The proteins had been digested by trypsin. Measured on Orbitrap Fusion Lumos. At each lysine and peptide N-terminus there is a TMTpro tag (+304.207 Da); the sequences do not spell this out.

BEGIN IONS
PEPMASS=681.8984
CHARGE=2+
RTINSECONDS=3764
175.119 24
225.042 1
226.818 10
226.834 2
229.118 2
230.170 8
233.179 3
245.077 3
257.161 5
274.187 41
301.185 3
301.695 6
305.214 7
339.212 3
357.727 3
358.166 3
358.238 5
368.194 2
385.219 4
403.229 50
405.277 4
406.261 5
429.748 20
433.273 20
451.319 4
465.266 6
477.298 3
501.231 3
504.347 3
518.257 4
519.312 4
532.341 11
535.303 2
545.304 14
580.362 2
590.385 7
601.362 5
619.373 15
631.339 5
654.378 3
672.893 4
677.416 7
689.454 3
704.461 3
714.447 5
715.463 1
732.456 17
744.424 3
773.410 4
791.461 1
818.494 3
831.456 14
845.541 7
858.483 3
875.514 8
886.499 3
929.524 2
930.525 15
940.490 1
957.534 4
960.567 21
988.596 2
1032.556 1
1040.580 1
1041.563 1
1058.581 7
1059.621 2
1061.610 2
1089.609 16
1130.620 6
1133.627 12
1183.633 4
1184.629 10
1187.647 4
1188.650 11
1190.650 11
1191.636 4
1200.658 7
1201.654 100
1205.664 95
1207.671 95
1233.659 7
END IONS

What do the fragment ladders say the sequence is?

The neutral mass is 1361.782 Da for the 2+ precursor at m/z 681.8984.

y series, reading in from the C-terminus, initial value water plus a proton (19.018):
y1 175.119: +156.101 = R
y2 274.187: +99.068 = V
y3 403.229: +129.042 = E
y4 518.257: +115.028 = D
y5 631.339: +113.082 = L/I
y6 744.424: +113.085 = L/I
y7 831.456: +87.032 = S
y8 930.525: +99.069 = V
From: last y ion; to: whole peptide (MH+); difference: 432.26 = Q with the terminal +304.21

b series read N-terminus first; origin at a proton (1.007):
b1 433.273: +432.266 = Q with the terminal +304.21
b2 532.341: +99.068 = V
b3 619.373: +87.032 = S
b4 732.456: +113.083 = L/I
b5 845.541: +113.085 = L/I
b6 960.567: +115.026 = D
b7 1089.609: +129.042 = E
Mass difference, last b ion to MH+ minus H2O: 255.17 = a gap that fits R + V (order open)

The matched peptide reads QVSIIDEVR and has a calculated mass of 1361.784 Da. Note that the steps do not separate L from I.

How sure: 99%
Identified fragments:
175.119: y1
274.187: y2
403.229: y3
518.257: y4
631.339: y5
744.424: y6
831.456: y7
930.525: y8
433.273: b1
532.341: b2
619.373: b3
732.456: b4
845.541: b5
960.567: b6
1089.609: b7
257.161: y2-17
385.219: y3-18
501.231: y4-17
601.362: b3-18
714.447: b4-18
405.277: a1
504.347: a2
704.461: a4
1061.610: a7
672.893: precursor-18^2
305.214: intact tag